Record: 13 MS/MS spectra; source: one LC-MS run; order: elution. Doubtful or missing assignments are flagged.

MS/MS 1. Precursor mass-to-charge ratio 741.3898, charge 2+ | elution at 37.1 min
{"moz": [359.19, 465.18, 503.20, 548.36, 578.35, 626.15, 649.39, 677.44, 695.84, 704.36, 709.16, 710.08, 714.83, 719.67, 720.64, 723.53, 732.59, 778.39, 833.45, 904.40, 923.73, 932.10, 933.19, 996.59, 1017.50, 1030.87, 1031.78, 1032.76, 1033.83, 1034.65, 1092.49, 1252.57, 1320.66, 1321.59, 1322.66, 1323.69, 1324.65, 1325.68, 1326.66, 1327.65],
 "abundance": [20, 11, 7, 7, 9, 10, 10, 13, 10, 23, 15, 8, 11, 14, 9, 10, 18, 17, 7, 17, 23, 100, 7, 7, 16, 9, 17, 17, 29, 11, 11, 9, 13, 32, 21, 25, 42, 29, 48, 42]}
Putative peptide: [TMTpro]-C[Carbamidomethyl]LAENSLGSAR
Probability: 90%
Modifications: a TMTpro tag on the N-terminus and carbamidomethylation on C1; Theoretical neutral mass: 1480.7629 Da; Precursor mass error: +1.5 ppm; Protein's organism: Homo sapiens
Fragment ions: 704.36: y7 | 732.59: parent-H2O^2 | 778.39: b4 | 904.40: y9 | 1017.50: y10 | 465.18: b1 | 1092.49: b7 | 649.39: b3 | 578.35: b2 | 503.20: y5 | 833.45: y8

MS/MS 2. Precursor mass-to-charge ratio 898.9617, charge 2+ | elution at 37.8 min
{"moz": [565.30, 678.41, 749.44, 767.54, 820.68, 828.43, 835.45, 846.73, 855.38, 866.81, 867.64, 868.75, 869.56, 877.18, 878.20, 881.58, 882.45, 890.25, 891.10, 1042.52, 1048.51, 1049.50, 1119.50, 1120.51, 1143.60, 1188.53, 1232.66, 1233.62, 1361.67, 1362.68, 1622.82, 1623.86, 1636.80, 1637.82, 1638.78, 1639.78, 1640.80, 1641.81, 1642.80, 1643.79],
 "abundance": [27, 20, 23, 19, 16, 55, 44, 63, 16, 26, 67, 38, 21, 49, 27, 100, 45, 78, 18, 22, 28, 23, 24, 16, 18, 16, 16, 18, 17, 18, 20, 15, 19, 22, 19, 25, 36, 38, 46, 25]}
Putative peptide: [TMTpro]-MELAGSNTTASSPAR
Probability: 90%
Modifications: a TMTpro tag on the N-terminus; Theoretical neutral mass: 1795.9059 Da; Precursor mass error: +1.6 ppm; Protein's organism: Homo sapiens
Fragment ions: 890.25: parent-H2O^2 | 1048.51: y11 | 565.30: b2 | 1119.50: y12 | 749.44: b4 | 1049.50: y11 13C | 1622.82: b14 | 678.41: b3 | 1361.67: y14 | 1120.51: y12 13C | 1232.66: y13 | 1623.86: b14 13C

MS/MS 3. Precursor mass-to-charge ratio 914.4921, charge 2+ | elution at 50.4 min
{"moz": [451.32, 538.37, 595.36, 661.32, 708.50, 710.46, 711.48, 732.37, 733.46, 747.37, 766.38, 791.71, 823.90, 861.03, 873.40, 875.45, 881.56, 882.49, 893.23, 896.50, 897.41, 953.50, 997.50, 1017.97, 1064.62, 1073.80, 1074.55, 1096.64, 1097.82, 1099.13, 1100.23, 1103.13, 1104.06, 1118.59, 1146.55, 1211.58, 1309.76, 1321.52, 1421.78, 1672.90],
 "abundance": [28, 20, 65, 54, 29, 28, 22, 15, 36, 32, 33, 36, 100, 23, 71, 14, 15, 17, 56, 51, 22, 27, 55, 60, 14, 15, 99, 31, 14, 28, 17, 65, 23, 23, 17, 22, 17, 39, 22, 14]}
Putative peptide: [TMTpro]-VDIDQGADMQK[TMTpro]
Probability: 90%
Modifications: a TMTpro tag on the N-terminus and a TMTpro tag on K11; Theoretical neutral mass: 1826.9693 Da; Precursor mass error: +0.2 ppm; Protein's organism: Homo sapiens
Fragment ions: 896.50: y5 | 747.37: b4 | 710.46: y3 | 451.32: y1 | 953.50: y6 | 1118.59: b8 | 897.41: y5 13C | 1309.76: y9 | 1064.62: y7-NH3 | 875.45: b5

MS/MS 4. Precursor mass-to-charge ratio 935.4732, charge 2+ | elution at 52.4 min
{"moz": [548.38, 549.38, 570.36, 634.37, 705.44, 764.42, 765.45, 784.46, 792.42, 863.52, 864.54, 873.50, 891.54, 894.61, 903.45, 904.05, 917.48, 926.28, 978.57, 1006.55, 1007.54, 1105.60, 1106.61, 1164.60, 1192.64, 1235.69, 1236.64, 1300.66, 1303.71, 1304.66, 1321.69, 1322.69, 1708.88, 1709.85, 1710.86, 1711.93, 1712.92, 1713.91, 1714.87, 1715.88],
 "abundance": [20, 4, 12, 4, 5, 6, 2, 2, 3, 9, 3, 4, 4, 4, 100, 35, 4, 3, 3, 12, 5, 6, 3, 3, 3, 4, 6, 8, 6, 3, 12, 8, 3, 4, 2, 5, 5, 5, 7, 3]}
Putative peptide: [TMTpro]-MSLSSM[Oxidation]EVDVQAPR
Probability: 40%
Other contenders: [TMTpro]-M[Oxidation]SLSSMEVDVQAPR (10%); [TMTpro]-MLSSSM[Oxidation]EVDVQAPR (5%)
Fragment ions, taking the likeliest candidate: 570.36: y5 | 1300.66: b9 | 705.44: b4-H2O | 792.42: b5-H2O | 784.46: y7

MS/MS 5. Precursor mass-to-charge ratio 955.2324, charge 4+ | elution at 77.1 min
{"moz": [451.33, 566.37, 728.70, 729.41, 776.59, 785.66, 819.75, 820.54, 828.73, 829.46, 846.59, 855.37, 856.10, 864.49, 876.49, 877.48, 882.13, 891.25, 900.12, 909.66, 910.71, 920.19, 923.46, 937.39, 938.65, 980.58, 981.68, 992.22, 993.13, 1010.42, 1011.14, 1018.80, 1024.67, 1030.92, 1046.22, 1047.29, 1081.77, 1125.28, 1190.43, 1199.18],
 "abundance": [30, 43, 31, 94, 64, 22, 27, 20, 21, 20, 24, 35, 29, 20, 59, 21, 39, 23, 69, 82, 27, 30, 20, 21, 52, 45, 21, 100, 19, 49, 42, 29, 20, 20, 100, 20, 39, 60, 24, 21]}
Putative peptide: [TMTpro]-AESTSSISSTNSLSAATTPTVVSEDDVFYDK[TMTpro]
Probability: 90%
Modifications: a TMTpro tag on the N-terminus and a TMTpro tag on K31; Theoretical neutral mass: 3816.8926 Da; Precursor mass error: +2.1 ppm; Protein's organism: Homo sapiens
Fragment ions: 1046.22: y16^2 | 992.22: b18-H2O^2 | 729.41: y3 | 909.66: y13^2 | 900.12: b16^2 | 1125.28: y18^2 | 876.49: y4 | 1010.42: y15^2 | 980.58: b7 | 566.37: y2 | 1081.77: y17^2 | 451.33: y1 | 891.25: b16-H2O^2 | 785.66: b13^2 | 877.48: y4 13C | 1199.18: b22^2 | 981.68: b7 13C | 864.49: b15^2

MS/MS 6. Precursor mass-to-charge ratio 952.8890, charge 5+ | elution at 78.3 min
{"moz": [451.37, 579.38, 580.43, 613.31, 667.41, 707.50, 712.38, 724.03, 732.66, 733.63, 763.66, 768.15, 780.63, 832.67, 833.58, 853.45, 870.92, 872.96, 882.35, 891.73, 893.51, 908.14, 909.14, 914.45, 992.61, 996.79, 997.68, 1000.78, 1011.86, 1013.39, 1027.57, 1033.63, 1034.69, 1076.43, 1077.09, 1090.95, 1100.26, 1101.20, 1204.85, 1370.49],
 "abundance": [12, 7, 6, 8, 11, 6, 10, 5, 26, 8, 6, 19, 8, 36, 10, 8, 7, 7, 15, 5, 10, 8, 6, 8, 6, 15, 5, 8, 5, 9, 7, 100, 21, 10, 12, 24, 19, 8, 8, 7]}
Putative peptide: [TMTpro]-VDTGVILEEGELK[TMTpro]DDGEDSEMQVEAPSDSSVIAQQK[TMTpro]
Probability: 90%
Modifications: a TMTpro tag on the N-terminus, a TMTpro tag on K13 and a TMTpro tag on K36; Theoretical neutral mass: 4759.4055 Da; Precursor mass error: +0.7 ppm; Protein's organism: Homo sapiens
Fragment ions: 832.67: y13^2 | 732.66: y11^2 | 768.15: y12^2 | 996.79: b13^2 | 882.35: y14^2 | 451.37: y1 | 579.38: y2 | 1370.49: b20^2 | 707.50: y3 | 1011.86: y16^2 | 891.73: y5

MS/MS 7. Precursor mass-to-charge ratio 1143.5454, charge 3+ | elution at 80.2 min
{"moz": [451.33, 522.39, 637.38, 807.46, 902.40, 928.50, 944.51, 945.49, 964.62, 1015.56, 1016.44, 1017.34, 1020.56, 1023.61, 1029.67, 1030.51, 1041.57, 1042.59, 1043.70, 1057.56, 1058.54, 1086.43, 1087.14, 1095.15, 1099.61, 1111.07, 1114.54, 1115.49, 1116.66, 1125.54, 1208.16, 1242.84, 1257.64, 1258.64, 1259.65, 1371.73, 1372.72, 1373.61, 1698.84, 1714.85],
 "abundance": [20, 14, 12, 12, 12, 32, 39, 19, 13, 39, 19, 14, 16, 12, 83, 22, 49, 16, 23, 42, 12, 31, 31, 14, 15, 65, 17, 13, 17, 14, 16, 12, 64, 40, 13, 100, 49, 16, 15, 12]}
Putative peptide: [TMTpro]-YDATM[Oxidation]IEINPMVEDSDGAVLC[Carbamidomethyl]M[Oxidation]DAK[TMTpro]
Probability: 60%
Other contenders: [TMTpro]-YDATM[Oxidation]IEINPM[Oxidation]VEDSDGAVLC[Carbamidomethyl]MDAK[TMTpro] (30%)
Same sequence; the site is what is uncertain.
Protein's organism: Homo sapiens
Fragment ions, taking the likeliest candidate: 1371.73: b9 | 1029.67: y16^2 | 1257.64: b8 | 1372.72: b9 13C | 1057.56: y6 | 1258.64: b8 13C | 1015.56: b6 or b15^2 | 944.51: y5 | 1086.43: y17^2 | 451.33: y1 | 945.49: y5 13C | 1116.66: a7 | 1020.56: y16-H2O^2 | 1698.84: b12 | 522.39: y2 | 1058.54: y6 13C | 902.40: b5 | 637.38: y3

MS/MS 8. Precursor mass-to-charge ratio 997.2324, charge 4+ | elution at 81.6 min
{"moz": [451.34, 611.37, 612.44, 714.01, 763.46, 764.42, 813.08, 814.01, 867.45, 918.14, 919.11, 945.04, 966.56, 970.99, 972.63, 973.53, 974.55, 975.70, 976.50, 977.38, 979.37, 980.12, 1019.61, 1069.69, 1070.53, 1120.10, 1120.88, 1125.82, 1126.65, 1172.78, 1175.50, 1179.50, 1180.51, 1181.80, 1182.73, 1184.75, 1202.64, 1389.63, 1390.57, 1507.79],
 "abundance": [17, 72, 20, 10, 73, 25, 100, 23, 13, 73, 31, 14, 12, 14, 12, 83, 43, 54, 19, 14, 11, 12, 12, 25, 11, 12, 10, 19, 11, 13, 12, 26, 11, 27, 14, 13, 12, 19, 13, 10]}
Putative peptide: [TMTpro]-EDTIPIPSLTSC[Carbamidomethyl]TETSDPLPTNENDDDIC[Carbamidomethyl]K[TMTpro]
Probability: 90%
Modifications: a TMTpro tag on the N-terminus, carbamidomethylation on C12, carbamidomethylation on C29 and a TMTpro tag on K30; Theoretical neutral mass: 3984.8953 Da; Precursor mass error: +1.3 ppm; Protein's organism: Homo sapiens
Fragment ions: 813.08: y11^2 | 973.53: b6 | 918.14: y13^2 | 763.46: b4 | 611.37: y2 | 975.70: b15^2 | 974.55: b6 13C | 1181.80: b19^2 | 1069.69: y16^2 | 764.42: b4 13C | 612.44: y2 13C | 451.34: y1 | 1184.75: y18^2 | 1172.78: b19-H2O^2 | 714.01: y9^2

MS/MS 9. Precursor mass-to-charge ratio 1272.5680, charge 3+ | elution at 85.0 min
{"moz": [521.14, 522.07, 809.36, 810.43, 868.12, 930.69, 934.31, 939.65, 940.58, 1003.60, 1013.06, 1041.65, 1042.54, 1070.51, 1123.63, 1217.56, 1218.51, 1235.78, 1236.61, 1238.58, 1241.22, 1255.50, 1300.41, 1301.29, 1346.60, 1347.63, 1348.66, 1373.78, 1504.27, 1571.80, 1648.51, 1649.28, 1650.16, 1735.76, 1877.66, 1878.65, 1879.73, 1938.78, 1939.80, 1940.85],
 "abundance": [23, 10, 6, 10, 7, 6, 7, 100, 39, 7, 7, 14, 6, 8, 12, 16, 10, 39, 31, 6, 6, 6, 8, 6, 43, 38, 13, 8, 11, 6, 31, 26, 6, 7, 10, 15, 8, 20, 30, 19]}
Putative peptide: [TMTpro]-IYDNPYFEPQYGFPPEEDEDEQGESYTPR
Probability: 90%
Modifications: a TMTpro tag on the N-terminus; Theoretical neutral mass: 3814.6760 Da; Precursor mass error: +1.6 ppm; Protein's organism: Homo sapiens
Fragment ions: 939.65: y16^2 | 1346.60: b8 | 1235.78: y21^2 | 1347.63: b8 13C | 1938.78: b13 | 1217.56: b7 | 1041.65: y18^2 | 1504.27: b22^2 | 1877.66: y16 | 1218.51: b7 13C | 810.43: b4 | 1373.78: y23^2 | 1070.51: b6 | 1300.41: y22^2 | 1013.06: y17^2 | 868.12: b11^2 | 809.36: y7 | 1571.80: b10

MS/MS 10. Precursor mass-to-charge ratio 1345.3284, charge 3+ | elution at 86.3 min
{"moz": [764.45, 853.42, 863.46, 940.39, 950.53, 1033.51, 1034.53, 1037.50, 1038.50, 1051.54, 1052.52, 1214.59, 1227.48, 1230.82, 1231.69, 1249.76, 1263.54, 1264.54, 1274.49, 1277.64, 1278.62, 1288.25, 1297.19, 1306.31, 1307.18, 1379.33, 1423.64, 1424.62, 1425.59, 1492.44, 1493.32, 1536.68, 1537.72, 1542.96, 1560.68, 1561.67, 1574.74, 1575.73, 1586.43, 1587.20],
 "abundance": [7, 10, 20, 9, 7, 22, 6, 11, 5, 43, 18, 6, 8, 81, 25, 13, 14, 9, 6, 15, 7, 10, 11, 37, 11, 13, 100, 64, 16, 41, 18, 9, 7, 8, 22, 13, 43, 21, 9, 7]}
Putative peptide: [TMTpro]-EASTAVSTPEAPEPPSQEQWAIPVDATSPVGDFYR
Probability: 90%
Modifications: a TMTpro tag on the N-terminus; Theoretical neutral mass: 4032.9554 Da; Precursor mass error: +2.0 ppm; Protein's organism: Homo sapiens
Fragment ions: 1423.64: y13 | 1230.82: y22^2 | 1424.62: y13 13C | 1574.74: b13 | 1051.54: b8 | 1492.44: y27^2 | 1306.31: b22^2 | 1033.51: b8-H2O | 1575.73: b13 13C | 863.46: b6 | 1052.52: b8 13C | 1277.64: b10 | 1249.76: b21^2 | 1379.33: y25^2 | 1297.19: b22-H2O^2 | 853.42: y7 | 1586.43: y29^2 | 1536.68: y14 | 940.39: y8 | 1542.96: y28^2 | 1227.48: y11 | 1278.62: b10 13C | 950.53: b7 | 1537.72: y14 13C | 764.45: b5 | 1034.53: b8-H2O 13C | 1214.59: b20^2

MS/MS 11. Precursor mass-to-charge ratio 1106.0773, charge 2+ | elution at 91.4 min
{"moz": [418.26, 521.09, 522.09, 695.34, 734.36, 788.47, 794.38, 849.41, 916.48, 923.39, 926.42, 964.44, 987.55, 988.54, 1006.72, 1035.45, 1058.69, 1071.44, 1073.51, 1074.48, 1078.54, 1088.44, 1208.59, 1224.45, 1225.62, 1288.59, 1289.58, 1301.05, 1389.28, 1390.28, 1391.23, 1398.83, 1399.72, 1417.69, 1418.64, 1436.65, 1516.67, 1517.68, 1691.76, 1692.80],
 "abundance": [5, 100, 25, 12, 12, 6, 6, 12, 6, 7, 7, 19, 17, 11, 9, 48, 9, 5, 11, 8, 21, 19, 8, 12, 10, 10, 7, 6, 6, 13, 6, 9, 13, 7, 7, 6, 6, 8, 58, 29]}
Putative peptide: [TMTpro]-NFEVEADDLVTISELGR
Probability: 90%
Modifications: a TMTpro tag on the N-terminus; Theoretical neutral mass: 2210.1391 Da; Precursor mass error: +0.4 ppm; Protein's organism: Homo sapiens
Fragment ions: 987.55: y9 | 1399.72: y13-H2O | 695.34: b3 | 1224.45: b8 | 988.54: y9 13C | 1288.59: y12 | 1225.62: b8 13C | 923.39: b5 | 1289.58: y12 13C | 1418.64: b10-H2O | 1417.69: y13 | 1516.67: y14 | 794.38: b4 | 1436.65: b10

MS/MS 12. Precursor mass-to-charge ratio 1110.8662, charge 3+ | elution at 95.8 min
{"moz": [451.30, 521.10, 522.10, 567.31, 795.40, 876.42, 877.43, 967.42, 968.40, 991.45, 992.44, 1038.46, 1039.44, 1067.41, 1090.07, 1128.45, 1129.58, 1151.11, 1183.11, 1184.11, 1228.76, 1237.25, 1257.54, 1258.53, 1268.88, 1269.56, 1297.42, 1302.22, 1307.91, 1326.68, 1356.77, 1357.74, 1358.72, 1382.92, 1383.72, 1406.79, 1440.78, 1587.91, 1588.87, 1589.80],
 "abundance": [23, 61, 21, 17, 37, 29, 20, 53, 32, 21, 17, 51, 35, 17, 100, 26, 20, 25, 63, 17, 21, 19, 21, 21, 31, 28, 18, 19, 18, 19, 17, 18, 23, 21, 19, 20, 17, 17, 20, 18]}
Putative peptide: [TMTpro]-FDLDGDAPDEIATYM[Oxidation]VEHDFILQAER
Probability: 90%
Modifications: a TMTpro tag on the N-terminus and oxidation on M15; Theoretical neutral mass: 3329.5723 Da; Precursor mass error: +1.3 ppm; Protein's organism: Homo sapiens
Fragment ions: 967.42: b6 | 1038.46: b7 | 795.40: b4 | 1039.44: b7 13C | 968.40: b6 13C | 1268.88: y22^2 | 876.42: y7 | 1128.45: y9 | 991.45: y8 | 1257.54: y10 | 1382.92: y24^2 | 1129.58: y9 13C | 877.43: y7 13C | 992.44: y8 13C | 567.31: b2 | 1356.77: y11

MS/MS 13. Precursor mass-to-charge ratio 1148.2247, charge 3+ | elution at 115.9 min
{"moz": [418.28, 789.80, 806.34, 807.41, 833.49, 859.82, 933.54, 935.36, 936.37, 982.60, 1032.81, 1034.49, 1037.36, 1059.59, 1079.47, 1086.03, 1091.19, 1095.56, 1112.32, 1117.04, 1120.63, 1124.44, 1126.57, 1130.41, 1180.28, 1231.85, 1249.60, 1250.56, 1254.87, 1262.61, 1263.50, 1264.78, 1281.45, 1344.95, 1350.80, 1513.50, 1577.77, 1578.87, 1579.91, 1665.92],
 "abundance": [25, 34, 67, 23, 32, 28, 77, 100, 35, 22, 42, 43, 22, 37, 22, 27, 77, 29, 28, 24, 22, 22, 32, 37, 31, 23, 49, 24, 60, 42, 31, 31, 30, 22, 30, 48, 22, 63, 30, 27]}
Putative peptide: [TMTpro]-GTMSLQDVLTDLSAESEVLDVEC[Carbamidomethyl]EVQDR
Probability: 90%
Modifications: a TMTpro tag on the N-terminus and carbamidomethylation on C23; Theoretical neutral mass: 3441.6452 Da; Precursor mass error: +2.1 ppm; Protein's organism: Homo sapiens
Fragment ions: 935.36: y7 | 1091.19: b18^2 | 806.34: y6 | 1578.87: b12 | 1254.87: b21^2 | 1249.60: b9 | 1513.50: b25^2 | 1034.49: y8 | 1032.81: b17-H2O^2 | 1262.61: y10 | 936.37: y7 13C | 833.49: b13^2 | 1263.50: y10 13C | 1350.80: b10 | 1579.91: b12 13C | 1665.92: b13 | 418.28: y3 | 1250.56: b9 13C | 807.41: y6 13C | 1577.77: y13

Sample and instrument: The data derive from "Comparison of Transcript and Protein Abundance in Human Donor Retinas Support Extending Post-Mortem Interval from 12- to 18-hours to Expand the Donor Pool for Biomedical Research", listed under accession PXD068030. Sample organism: Homo sapiens. The protein sample was treated with trypsin for digestion. The peptide ions were fragmented by CID; the mass spectrometer was Orbitrap Eclipse. Fragment masses are of low resolution, good to about 0.5 m/z.